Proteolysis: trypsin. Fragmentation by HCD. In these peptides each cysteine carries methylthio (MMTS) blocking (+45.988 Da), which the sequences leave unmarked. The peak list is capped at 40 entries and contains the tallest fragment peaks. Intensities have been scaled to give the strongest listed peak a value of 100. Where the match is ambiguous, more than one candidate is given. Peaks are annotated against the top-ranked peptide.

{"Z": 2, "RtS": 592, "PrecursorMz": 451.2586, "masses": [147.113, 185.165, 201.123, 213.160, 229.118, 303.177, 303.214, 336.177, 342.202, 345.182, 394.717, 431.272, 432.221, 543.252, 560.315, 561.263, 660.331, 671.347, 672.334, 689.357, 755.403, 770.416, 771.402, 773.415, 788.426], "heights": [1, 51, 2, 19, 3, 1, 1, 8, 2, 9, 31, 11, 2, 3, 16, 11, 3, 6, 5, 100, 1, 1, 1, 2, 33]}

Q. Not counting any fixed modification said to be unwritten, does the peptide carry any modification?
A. No, there is none to report.

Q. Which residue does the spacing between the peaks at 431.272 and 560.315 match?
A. With a residue mass of 129.043, glutamate (E) matches the gap of 129.043.

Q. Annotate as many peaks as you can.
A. 147.113 [y1] | 303.214 [y2] | 431.272 [y3] | 560.315 [y4] | 689.357 [y5] | 345.182 [y5++] | 788.426 [y6] | 394.717 [y6++] | 213.160 [b2] | 342.202 [b3] | 755.403 [b6] | 671.347 [y5-H2O] | 672.334 [y5-NH3] | 336.177 [y5-H2O++] | 770.416 [y6-H2O] | 771.402 [y6-NH3] | 185.165 [a2] | 201.123 [internal VE-CO] | 229.118 [internal VE] | 543.252 [internal EEQR]

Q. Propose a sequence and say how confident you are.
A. IVEEQRK - 99%

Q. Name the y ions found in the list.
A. y1, y2, y3, y4, y5 and y6.

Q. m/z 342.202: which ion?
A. At m/z 342.202 the ion is b3, which denotes the first 3 residues (IVE), charge 1+.